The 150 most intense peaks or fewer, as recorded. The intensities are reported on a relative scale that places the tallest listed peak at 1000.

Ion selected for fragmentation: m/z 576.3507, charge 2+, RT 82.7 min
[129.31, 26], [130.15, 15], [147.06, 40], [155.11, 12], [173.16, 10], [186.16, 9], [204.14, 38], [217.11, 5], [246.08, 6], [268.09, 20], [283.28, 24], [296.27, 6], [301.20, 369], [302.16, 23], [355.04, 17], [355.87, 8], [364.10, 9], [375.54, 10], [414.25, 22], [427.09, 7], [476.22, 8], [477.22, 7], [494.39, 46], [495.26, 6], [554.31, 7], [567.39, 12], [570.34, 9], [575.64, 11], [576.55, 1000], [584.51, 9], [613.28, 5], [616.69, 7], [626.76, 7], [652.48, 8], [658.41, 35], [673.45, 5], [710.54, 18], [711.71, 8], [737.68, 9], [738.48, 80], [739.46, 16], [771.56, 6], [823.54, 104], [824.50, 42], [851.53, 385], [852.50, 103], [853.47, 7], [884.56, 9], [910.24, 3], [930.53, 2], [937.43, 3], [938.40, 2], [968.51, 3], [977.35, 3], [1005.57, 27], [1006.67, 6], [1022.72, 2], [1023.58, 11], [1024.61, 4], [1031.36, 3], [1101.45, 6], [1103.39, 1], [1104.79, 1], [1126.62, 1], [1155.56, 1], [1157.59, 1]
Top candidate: [Gln->pyro-Glu]-QRIIPFLPGK
Probability correct: 0.99
Also possible: none
Mods: cyclisation to pyroglutamate on the N-terminus; Molecular formula: C56H90N14O12; Calculated mass: 1150.6863 Da; Cleavages seen: 6 of 9; Precursor neutral mass: 1150.687 Da
Annotation:
147.06 y(1)
186.16 y(2)-H2O
204.14 y(2)
268.09 b(2)
283.28 y(3)-H2O
301.20 y(3)
364.10 b(3)-NH3
414.25 y(4)
476.22 b(4)-H2O
494.39 b(4)
495.26 b(4) isotope
567.39 prec-H2O 2+
658.41 y(6)
710.54 a(6)
738.48 b(6)
739.46 b(6) isotope
823.54 a(7)
851.53 b(7)
852.50 b(7) isotope
884.56 y(8)
1005.57 b(9)
1006.67 b(9) isotope
1023.58 y(9)-NH3
1024.61 y(9)-NH3 isotope

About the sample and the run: The biological material was derived from Homo sapiens. Experimental condition: strain: MDA-MB-231; material: cell lysate; treatment: plated on fibrillar type I collagen; time: 90 min on collagen; extract: anti-GFP immunoprecipitation (GFP-Trap), on-bead digest. The proteins underwent trypsin digestion. These are HCD spectra acquired on Orbitrap Fusion. Fragment tolerance: 0.5 m/z.